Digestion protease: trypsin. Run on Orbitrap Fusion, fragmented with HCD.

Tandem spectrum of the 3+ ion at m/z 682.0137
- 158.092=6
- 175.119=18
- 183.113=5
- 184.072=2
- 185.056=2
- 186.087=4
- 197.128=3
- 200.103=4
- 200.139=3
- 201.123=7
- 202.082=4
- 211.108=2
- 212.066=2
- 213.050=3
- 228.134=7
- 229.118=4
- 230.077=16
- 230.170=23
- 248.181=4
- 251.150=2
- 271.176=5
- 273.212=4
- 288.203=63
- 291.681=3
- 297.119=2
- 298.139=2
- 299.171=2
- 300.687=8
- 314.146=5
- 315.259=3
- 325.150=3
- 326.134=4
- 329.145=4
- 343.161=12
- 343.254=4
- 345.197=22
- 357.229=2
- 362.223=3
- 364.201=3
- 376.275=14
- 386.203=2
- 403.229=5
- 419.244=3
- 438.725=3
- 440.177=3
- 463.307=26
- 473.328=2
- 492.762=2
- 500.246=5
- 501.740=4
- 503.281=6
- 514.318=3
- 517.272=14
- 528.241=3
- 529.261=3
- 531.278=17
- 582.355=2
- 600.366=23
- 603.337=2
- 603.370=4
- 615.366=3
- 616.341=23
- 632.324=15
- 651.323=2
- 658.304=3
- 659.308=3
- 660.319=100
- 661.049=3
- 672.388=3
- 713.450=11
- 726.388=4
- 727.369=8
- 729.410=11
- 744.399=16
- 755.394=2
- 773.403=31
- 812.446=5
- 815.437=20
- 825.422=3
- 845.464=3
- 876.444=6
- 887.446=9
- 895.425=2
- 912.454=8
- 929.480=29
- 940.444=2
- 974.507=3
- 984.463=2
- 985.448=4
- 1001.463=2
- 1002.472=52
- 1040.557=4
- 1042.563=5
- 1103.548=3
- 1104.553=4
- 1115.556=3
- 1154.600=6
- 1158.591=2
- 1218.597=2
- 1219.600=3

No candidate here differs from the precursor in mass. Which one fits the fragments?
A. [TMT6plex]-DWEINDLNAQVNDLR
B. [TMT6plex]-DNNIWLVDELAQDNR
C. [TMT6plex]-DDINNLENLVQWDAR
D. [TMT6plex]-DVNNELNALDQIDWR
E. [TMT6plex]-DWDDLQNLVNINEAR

Choice A ([TMT6plex]-DWEINDLNAQVNDLR).

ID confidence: firm
Matched peaks:
ion	m/z
b3	660.319
y2	288.203
b6	1002.472
b4	773.403
y8	929.480
whole tag	230.170
y5	616.341
b1	345.197
y7	815.437
y1	175.119
b2	531.278
int(ND)	230.077
y6	744.399
a3	632.324
y4	517.272
int(IND)	343.161
b5	887.446
y8-NH3	912.454
y6-NH3	727.369
int(DL-CO)	201.123
int(IN)	228.134
a2	503.281
y1-NH3	158.092
y2-NH3	271.176
int(NAQ)	314.146
y4-NH3	500.246
y9	1042.563
y3	403.229
int(AQ)	200.103
b6-NH3	985.448
int(DL)	229.118
int(ND-CO)	202.082
y6-H2O	726.388
int(NA)	186.087
int(VND)	329.145
int(IN-CO)	200.139
b7	1115.556
int(LNA)	299.171
b4-H2O	755.394
b6-H2O	984.463
y3-NH3	386.203